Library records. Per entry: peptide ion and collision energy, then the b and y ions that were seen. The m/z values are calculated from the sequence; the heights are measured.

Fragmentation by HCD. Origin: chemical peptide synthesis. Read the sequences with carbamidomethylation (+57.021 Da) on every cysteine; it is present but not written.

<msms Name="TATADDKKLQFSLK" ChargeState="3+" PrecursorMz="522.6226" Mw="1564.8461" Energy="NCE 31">
<x>147.1128 173.0921 274.1397 496.3186 553.8320 611.3455 646.8641 697.3879 710.3776 732.9065 863.5349 991.6299 1221.6837</x>
<rel_int>13.00 36.01 3.00 3.00 13.00 24.00 29.00 100.00 1.00 13.00 6.00 1.00 1.00</rel_int>
<label>"y1" "b2" "b3" "y8++" "y9++" "y10++" "y11++" "y12++" "b13++" "y13++" "y7" "y8" "y10"</label>
</msms>

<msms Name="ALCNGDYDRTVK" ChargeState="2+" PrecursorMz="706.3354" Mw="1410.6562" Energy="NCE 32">
<x>147.1128 185.1284 246.1812 345.1591 503.3300 583.7484 614.2748 618.3569 670.8168 781.4203 896.4472 953.4687 1067.5116 1227.5422 1265.5579</x>
<rel_int>60.99 21.00 11.00 24.00 32.01 15.00 100.00 18.01 36.01 50.98 29.00 58.98 75.00 56.01 22.00</rel_int>
<label>"y1" "b2" "y2" "b3" "y4" "b10++" "y10++" "y5" "y11++" "y6" "y7" "y8" "y9" "y10" "b11"</label>
</msms>

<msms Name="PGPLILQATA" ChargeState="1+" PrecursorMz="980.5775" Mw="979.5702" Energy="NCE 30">
<x>155.0815 252.1343 365.2183 478.3024 591.3865 719.4450 790.4822 826.5033 891.5298</x>
<rel_int>8.00 9.00 100.00 95.02 52.00 24.00 26.00 5.00 6.00</rel_int>
<label>"b2" "b3" "b4" "b5" "b6" "b7" "b8" "y8" "b9"</label>
</msms>

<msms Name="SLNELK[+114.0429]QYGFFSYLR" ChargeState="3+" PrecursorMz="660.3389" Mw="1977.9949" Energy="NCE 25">
<x>175.1190 201.1234 288.2030 315.1663 343.1870 400.2191 416.7213 444.2089 451.2664 464.2484 526.7636 538.2984 545.7800 557.2930 574.2908 590.7929 647.8250 685.3668 711.8619 768.4039 799.4308 832.4352 832.9252 889.4567 889.9467 927.4894 1052.5200 1090.5527 1147.5742 1180.5786 1294.6426</x>
<rel_int>7.00 37.01 6.00 8.00 9.00 3.00 5.00 18.99 13.00 4.00 5.00 50.00 3.00 12.00 4.00 7.00 3.00 71.00 41.99 31.01 9.00 30.00 18.01 73.00 100.00 13.00 33.01 3.00 6.00 17.00 4.00</rel_int>
<label>"y1" "b2" "y2" "b3" "y5++" "b6++" "y6++" "b4" "y3" "b7++" "y8++" "y4" "b8++" "b5" "b9++" "y9++" "b10++" "y5" "y10++" "y11++" "b6" "y6" "y12++" "y7" "y13++" "b7" "y8" "b8" "b9" "y9" "b10"</label>
</msms>

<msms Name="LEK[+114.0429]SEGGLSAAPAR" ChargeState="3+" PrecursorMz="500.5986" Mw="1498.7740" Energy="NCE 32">
<x>172.1080 175.1190 207.6266 243.1339 246.1561 286.6556 343.2088 408.1983 414.2459 485.2718 508.2564 572.3038 629.3309 685.3992 701.3464 742.4206 758.3679 799.4421 815.3893 928.4847 1015.5167</x>
<rel_int>11.00 12.00 4.00 11.00 3.00 3.00 62.99 2.00 64.01 64.99 2.00 100.00 3.00 3.00 3.00 2.00 3.00 4.00 16.00 6.00 3.00</rel_int>
<label>"y3++" "y1" "y4++" "b2" "y2" "b4++" "y3" "b7++" "y4" "b3" "b9++" "b4" "y12++" "y7" "b5" "y8" "b6" "y9" "b7" "y10" "y11"</label>
</msms>

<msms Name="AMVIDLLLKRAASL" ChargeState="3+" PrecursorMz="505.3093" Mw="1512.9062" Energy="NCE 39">
<x>132.1019 203.0849 219.1339 302.1533 379.7478 436.2898 492.8318 517.3093 550.3453 606.8873 645.4042 656.4216 758.4883 869.5165 871.5724 984.6564 1099.6833 1212.7675</x>
<rel_int>11.00 42.99 8.00 4.00 9.00 20.00 25.00 24.00 33.01 27.00 64.99 17.00 100.00 6.00 62.01 26.00 68.02 9.00</rel_int>
<label>"y1" "b2" "y2" "b3" "y7++" "y8++" "y9++" "y5" "y10++" "y11++" "y6" "y12++" "y7" "b8" "y8" "y9" "y10" "y11"</label>
</msms>

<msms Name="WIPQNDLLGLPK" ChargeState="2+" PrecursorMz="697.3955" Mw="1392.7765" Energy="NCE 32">
<x>147.1128 244.1656 300.1707 357.2496 414.2711 499.2875 527.3552 547.8138 604.3559 640.4392 755.4662 869.5091 997.5677 1037.5415 1094.6205</x>
<rel_int>5.00 39.99 9.00 2.00 10.00 2.00 6.00 100.00 2.00 6.00 4.00 22.00 10.00 2.00 62.01</rel_int>
<label>"y1" "y2" "b2" "y3" "y4" "y9++" "y5" "y10++" "y11++" "y6" "y7" "y8" "y9" "b9" "y10"</label>
</msms>

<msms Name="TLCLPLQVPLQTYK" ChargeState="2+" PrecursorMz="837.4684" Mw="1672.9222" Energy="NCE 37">
<x>147.1128 215.1390 310.1761 375.1697 411.2238 488.2537 539.2824 585.3065 593.8452 652.3665 749.4192 848.4876 976.5462 1089.6302 1186.6830 1299.7671</x>
<rel_int>5.00 32.01 7.00 47.00 14.00 2.00 11.00 10.00 2.00 5.00 100.00 17.00 6.00 4.00 22.00 2.00</rel_int>
<label>"y1" "b2" "y2" "b3" "y3" "b4" "y4" "b5" "y10++" "y5" "y6" "y7" "y8" "y9" "y10" "y11"</label>
</msms>

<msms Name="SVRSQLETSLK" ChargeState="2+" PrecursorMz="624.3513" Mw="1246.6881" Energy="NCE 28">
<x>147.1128 187.1077 260.1969 336.1954 343.2088 347.2289 400.7167 448.2766 451.2405 494.7565 531.3011 558.2994 577.3192 671.3835 690.4033 800.4261 818.4618 901.4738 905.4938 988.5058 1061.5950 1101.5898</x>
<rel_int>77.98 10.00 37.01 2.00 9.00 27.00 17.00 47.00 13.00 5.00 6.00 12.00 10.00 25.00 7.00 77.00 4.00 34.01 17.00 97.02 4.00 100.00</rel_int>
<label>"y1" "b2" "y2" "b6++" "b3" "y3" "b7++" "y4" "b8++" "b9++" "y9++" "b5" "y5" "b6" "y6" "b7" "y7" "b8" "y8" "b9" "y9" "b10"</label>
</msms>